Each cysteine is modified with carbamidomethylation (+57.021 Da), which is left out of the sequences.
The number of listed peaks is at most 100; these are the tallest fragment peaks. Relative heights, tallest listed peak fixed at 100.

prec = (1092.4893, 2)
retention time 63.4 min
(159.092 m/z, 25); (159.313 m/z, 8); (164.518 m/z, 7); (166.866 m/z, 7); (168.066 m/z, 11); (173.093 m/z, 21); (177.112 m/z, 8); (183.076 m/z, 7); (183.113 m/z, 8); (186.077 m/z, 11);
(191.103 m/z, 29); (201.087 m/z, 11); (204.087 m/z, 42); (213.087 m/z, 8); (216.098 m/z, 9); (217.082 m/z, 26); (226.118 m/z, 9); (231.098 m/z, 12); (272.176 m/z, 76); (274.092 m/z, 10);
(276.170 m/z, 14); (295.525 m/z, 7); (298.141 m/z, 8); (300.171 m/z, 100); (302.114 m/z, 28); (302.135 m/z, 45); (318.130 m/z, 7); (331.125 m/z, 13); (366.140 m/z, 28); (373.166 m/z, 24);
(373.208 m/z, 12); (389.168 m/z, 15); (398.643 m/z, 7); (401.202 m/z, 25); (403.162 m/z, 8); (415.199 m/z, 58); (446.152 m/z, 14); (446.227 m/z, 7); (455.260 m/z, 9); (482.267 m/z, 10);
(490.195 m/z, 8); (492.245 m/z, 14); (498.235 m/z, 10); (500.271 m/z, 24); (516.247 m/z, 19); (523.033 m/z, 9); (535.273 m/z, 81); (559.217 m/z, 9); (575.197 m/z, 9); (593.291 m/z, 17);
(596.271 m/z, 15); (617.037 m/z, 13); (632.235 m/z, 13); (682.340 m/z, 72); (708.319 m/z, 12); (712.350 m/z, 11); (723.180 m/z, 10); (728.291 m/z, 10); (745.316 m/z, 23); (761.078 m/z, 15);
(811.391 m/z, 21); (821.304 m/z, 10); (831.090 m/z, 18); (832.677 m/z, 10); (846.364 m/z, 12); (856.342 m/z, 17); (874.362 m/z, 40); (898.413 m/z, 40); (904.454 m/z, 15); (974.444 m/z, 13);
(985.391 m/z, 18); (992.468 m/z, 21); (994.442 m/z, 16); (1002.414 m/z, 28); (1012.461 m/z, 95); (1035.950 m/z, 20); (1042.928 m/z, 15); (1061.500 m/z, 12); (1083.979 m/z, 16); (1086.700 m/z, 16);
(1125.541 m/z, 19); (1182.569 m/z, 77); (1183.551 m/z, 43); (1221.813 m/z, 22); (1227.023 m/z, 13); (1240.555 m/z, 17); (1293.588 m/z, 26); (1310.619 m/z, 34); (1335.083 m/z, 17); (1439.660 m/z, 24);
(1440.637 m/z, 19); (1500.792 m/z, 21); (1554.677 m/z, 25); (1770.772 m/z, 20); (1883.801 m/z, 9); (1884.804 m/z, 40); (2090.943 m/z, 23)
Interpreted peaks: y2 +TA 191.103, y5 +KSE 535.273, y6 +F 682.340, y7 +E 811.391, y8 +S 898.413, y9 +N 1012.461, y10 +L 1125.541, y11 +G 1182.569, y12 +Q 1310.619, y13 +E 1439.660, y14 +D 1554.677, y17 +DTN 1884.804, y18(2+) +W 1035.950, b2 +LW 300.171, b3 +D 415.199, b4 +T 516.247, b6 +ND 745.316, b7 +E 874.362, b8 +Q 1002.414, y2-H2O 173.093, y3-H2O 302.135, y4-H2O 389.168, y9-H2O 994.442, y12-NH3 1293.588, b4-H2O 498.235, b6-NH3 728.291, b7-H2O 856.342, b8-NH3 985.391, a2 272.176, a7 846.364, p-NH3(2+) 1083.979, int. ET-H2O 213.087, int. TN 216.098, int. DT 217.082, int. ET 231.098, int. FK 276.170, int. WD 302.114, int. SET 318.130, int. DTN 331.125, int. WDT 403.162, int. DTND 446.152, int. KSET 446.227, int. SEFK 492.245, imm(W) 159.092
Interpretation: LWDTNDEQGLNSEFKSETA (very high)
Mass error: -0.7 ppm
Matched intensity: 63%
Cleavages seen: 15 of 18
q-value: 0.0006
Residues whose order the peaks leave open: K15-E17, T18-A19

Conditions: The sample material stems from Homo sapiens. The sample: strain: Fibro-iPSC; material: cells; treatment: untreated; extract: MHC class I immunoprecipitation (W6/32). Was there a digestion step? No, the peptides were measured without protease treatment. Instrument of acquisition: Q Exactive HF.